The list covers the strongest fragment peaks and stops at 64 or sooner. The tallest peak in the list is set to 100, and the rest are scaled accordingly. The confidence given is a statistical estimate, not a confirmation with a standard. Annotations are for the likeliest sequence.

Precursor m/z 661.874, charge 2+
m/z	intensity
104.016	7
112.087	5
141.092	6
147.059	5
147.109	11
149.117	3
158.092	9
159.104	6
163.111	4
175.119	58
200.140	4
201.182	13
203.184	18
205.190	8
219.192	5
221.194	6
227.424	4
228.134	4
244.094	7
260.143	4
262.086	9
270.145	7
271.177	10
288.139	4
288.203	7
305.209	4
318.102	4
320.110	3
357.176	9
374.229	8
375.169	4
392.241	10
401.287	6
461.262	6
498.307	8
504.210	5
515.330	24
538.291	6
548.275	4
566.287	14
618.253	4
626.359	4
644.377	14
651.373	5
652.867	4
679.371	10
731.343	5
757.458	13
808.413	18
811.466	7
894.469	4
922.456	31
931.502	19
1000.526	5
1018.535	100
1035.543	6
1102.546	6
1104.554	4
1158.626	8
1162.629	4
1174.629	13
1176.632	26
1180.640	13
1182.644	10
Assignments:
y1	175.12
y2	288.20
y3	401.29
y4	515.33
y5	644.38
y6	757.46
y7	931.50
b1	392.24
b2	566.29
b3	679.37
b4	808.41
b5	922.46
b6	1035.54
y1-NH3	158.09
y2-NH3	271.18
y4-NH3	498.31
y5-H2O	626.36
b2-H2O	548.28
a2	538.29
a3	651.37
a5	894.47
p-H2O(2+)	652.87
int. NI-CO	200.14
int. NI	228.13
int. EN	244.09
int. C(pam)I-CO	260.14
int. C(pam)I	288.14
int. IEN	357.18
imm. R-NH3	112.09
Rank 1: (itraq8)-SC(pam)IENILR (very likely)
Modified residues: an iTRAQ 8-plex tag on the N-terminus and propionamide on C2; Formula: C49[13C]7H99N16[15N]O17S; Calculated monoisotopic mass: 1321.7331 Da; Bonds covered: 7 of 7; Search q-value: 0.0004; Protein's organism: Capra hircus; Precursor neutral mass: 1321.733 Da

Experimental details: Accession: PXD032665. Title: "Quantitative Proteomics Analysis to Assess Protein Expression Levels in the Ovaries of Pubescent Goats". The specimen is from Capra hircus. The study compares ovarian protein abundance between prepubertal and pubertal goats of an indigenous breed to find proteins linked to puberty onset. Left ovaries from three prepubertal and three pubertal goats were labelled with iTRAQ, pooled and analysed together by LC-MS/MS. Conditions of this sample: strain: Anhui white goat; material: ovary; itraq mix: prepubertal and pubertal ovaries. Digestion: trypsin. These spectra were measured on Q Exactive HF.